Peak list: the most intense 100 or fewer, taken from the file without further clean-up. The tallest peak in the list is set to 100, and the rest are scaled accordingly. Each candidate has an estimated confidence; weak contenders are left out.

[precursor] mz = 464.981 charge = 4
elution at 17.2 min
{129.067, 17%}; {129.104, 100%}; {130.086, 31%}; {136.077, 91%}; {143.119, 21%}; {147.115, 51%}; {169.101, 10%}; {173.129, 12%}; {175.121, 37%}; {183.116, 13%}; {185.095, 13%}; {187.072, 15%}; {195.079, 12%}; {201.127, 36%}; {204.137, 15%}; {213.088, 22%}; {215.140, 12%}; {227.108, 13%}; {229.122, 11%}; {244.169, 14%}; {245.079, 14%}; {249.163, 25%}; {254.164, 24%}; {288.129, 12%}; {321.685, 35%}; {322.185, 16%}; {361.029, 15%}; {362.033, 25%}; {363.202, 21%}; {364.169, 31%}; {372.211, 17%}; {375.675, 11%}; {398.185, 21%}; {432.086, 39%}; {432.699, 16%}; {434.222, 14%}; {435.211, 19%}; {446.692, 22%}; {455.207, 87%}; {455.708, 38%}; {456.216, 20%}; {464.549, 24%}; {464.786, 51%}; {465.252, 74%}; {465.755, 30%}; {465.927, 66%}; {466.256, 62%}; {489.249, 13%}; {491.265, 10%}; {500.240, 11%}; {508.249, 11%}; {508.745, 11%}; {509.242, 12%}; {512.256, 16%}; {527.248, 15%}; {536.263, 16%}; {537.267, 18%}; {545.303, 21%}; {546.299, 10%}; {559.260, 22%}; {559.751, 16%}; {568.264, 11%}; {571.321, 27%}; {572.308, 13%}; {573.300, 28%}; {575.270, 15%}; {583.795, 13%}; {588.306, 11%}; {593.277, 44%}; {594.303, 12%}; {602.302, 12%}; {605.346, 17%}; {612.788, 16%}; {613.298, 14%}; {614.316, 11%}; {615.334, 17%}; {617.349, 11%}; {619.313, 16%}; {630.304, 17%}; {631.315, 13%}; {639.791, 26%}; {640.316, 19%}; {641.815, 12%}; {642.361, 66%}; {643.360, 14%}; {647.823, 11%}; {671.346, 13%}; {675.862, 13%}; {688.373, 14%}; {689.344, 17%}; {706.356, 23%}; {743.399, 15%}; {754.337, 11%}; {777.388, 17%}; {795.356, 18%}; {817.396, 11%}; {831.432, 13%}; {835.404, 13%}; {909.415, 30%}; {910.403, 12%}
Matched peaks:
* 147.12 = y1 +K
* 204.14 = y2 +G
* 364.17 = y3 +C[+57.0215]
* 435.21 = y4 +A
* 536.26 = y5 +T
* 593.28 = y6 +G
* 706.36 = y7 +L
* 835.40 = y8 +E
* 537.27 = b4
* 795.36 = b7 +SGN
* 398.19 = b7++
* 909.42 = b8 +N
* 455.21 = b8++
* 129.10 = y1-H2O
* 130.09 = y1-NH3
* 575.27 = y6-H2O
* 689.34 = y7-NH3
* 817.40 = y8-H2O
* 446.69 = b8-NH3++
* 136.08 = imm Y
* 455.71 = b8++ isotope
Top candidate: VHHYSGNNIELGTAC[+57.0215]GK (99%)
Mods: carbamidomethylation on C15 | Monoisotopic mass: 1855.8635 Da | Intensity explained: 31% | Source protein: Large ribosomal subunit protein eL30 (RPL30, P62888) | Residues: 71-87 | Species: Homo sapiens | Termini: one end was not made by the enzyme | Residues the ladder does not order: V1-Y4, S5-N7

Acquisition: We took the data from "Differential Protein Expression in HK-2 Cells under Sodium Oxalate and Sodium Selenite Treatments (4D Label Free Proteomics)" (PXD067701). Organism of origin: Homo sapiens. Conditions of this sample: strain: HK-2; material: cells; treatment: sodium oxalate. The proteins had been digested by trypsin. The fragmentation method was HCD, and the measurements were made on Q Exactive.